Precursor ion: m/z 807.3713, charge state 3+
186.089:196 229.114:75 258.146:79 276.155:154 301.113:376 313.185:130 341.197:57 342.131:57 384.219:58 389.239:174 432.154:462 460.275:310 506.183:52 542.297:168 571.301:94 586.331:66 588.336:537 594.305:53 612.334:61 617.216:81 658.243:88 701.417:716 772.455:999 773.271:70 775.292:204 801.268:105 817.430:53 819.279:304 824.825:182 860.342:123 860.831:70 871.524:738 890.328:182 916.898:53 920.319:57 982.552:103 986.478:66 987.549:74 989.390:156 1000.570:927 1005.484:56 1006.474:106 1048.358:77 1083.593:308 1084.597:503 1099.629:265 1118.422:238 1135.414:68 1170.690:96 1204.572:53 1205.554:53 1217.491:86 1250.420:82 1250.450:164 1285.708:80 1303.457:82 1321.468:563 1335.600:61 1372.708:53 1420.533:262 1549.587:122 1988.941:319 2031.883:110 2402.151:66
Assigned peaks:
y2 +EK	276.155
y3 +L	389.239
y4 +A	460.275
y5 +Q	588.336
y6 +L	701.417
y7 +A	772.455
y8 +V	871.524
y9 +E	1000.570
y10 +V	1099.629
y11 +A	1170.690
y12 +D	1285.708
y13 +S	1372.708
y18	1988.941
b2 +NA	186.089
b3 +D	301.113
b4 +M	432.154
b6 +PE	658.243
b7 +D	773.271
b8 +M[Oxidation]	920.319
b9 +Q	1048.358
b10 +S	1135.414
b11 +D	1250.420
b12 +A	1321.468
b13 +V	1420.533
b14 +E	1549.587
b19	2031.883
y2-18	258.146
y5-17	571.301
y9-18	982.552
y18-17^2	986.478
b12-18	1303.457
int VE	229.114
int ALQ	313.185
int PED	342.131
int ALQA	384.219
int PEDM[Oxidation]Q	617.216
Proposed peptide: NADMPEDM[Oxidation]QSDAVEVALQALEK (0.99)
Explained intensity: 70%
Cleavages seen: 18 of 21
Protein: Dynein light chain (Tb11.0845, Q4FKD8)
Residues: 11-32
Residues the ladder does not order: N1-A2, P5-E6, E21-K22

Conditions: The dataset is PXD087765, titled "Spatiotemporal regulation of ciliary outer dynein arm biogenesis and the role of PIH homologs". The sample was obtained from Trypanosoma brucei. Conditions of this sample: genotype: PIH1D1 RNAi knockdown. The peptides result from digestion with trypsin. The data come from TripleTOF 5600.